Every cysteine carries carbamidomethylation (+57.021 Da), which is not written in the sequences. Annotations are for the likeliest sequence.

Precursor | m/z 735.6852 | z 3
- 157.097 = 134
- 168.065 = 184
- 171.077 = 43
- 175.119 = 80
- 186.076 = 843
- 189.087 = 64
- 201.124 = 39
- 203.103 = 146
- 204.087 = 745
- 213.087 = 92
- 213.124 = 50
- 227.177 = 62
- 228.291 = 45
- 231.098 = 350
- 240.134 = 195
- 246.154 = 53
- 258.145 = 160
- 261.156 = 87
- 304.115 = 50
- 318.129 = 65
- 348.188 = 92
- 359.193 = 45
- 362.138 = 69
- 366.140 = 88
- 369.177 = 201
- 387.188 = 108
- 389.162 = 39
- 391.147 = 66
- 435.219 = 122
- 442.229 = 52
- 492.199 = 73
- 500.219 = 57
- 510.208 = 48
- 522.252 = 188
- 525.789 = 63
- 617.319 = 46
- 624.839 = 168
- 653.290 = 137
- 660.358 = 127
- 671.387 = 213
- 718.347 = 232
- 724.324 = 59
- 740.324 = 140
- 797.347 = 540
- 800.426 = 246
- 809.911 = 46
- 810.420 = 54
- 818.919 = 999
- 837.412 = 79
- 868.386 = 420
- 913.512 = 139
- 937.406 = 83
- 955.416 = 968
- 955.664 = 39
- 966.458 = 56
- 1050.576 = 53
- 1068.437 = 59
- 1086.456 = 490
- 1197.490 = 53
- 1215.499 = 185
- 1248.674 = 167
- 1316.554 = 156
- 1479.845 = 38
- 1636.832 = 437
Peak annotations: 175.119 = y1 | 246.154 = y2 | 671.387 = y6 | 800.426 = y7 | 913.512 = y8 | 1050.576 = y9 | 525.789 = y9++ | 1248.674 = y11 | 624.839 = y11++ | 660.358 = y12++ | 189.087 = b2 | 318.129 = b3 | 389.162 = b4 | 724.324 = b7 | 837.412 = b8 | 966.458 = b9 | 171.077 = b2-H2O | 168.065 = oxonium HexNAc-2H2O | 186.076 = oxonium HexNAc-H2O | 204.087 = oxonium HexNAc | 366.140 = oxonium HexHexNAc | 818.919 = Y0++ | 1636.832 = Y0 | 201.124 = int TV | 203.103 = int TE-CO | 213.087 = int TE-H2O | 231.098 = int TE
Rank 1: STEAPTHIEPTVQAR with O-linked sugar of composition HexNAc2Hex1 (+568.212 Da); the site is not settled
Estimated probability: 90%
Precursor neutral mass: 2204.034 Da

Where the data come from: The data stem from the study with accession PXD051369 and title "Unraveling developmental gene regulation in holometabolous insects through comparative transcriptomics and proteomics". Taxon: Bombyx mori. The protein sample was treated with trypsin for digestion. Note that the data were acquired on Orbitrap Exploris 480 with HCD fragmentation.